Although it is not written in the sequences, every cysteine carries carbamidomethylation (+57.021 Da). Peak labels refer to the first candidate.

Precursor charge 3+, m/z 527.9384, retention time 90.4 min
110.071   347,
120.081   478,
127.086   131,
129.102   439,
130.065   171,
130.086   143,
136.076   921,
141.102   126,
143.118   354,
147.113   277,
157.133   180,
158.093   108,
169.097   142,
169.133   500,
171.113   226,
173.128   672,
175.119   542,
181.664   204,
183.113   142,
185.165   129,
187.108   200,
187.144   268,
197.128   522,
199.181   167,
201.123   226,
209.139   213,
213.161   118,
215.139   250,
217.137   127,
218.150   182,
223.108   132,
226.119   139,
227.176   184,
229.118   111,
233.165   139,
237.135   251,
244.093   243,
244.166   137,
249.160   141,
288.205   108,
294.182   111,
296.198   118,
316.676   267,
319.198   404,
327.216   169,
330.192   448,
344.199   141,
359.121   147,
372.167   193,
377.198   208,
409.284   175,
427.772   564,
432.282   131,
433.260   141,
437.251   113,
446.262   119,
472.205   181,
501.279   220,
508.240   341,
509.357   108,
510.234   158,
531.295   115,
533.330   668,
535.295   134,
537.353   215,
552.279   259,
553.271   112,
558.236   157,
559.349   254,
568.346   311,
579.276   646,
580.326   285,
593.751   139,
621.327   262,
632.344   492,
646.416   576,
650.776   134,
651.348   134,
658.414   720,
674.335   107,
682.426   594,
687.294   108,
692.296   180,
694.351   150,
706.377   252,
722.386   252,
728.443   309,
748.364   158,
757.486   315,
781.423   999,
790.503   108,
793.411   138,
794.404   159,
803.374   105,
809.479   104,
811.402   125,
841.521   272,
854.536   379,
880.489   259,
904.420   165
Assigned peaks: y1 +K (147.113), y2 +A (218.150), y3 +T (319.198), y4 +I (432.282), y5 +T (533.330), y6 +L (646.416), y7 +Y (809.479), b2 +LD (229.118), b5 +GAD (472.205), y1-18 (129.102), y1-17 (130.086), a2 (201.123), immonium Y (136.076)
Best match: LDGADVDSYLTITAK
Probability correct: 99%
PTMs: none
Molecular formula: C69H112N16O26
Theoretical neutral mass: 1580.7934 Da
Mass error: +0.0 ppm
Matched intensity: 17%
Protein match: Alcohol dehydrogenase B (adhB, P9WQC7)
Residues: 265-279
Taxon: Mycobacterium tuberculosis
Neutral mass: 1580.793 Da
Order taken from the database: L1-D2, G3-D5, V6-S8

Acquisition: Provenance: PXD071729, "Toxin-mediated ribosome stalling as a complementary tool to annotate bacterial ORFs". The origin of the sample is Mycobacterium tuberculosis H37Rv. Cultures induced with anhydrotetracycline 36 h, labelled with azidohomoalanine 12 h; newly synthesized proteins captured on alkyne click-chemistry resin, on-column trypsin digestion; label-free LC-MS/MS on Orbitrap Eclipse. Protease for the digest: trypsin. The instrument was Orbitrap Eclipse.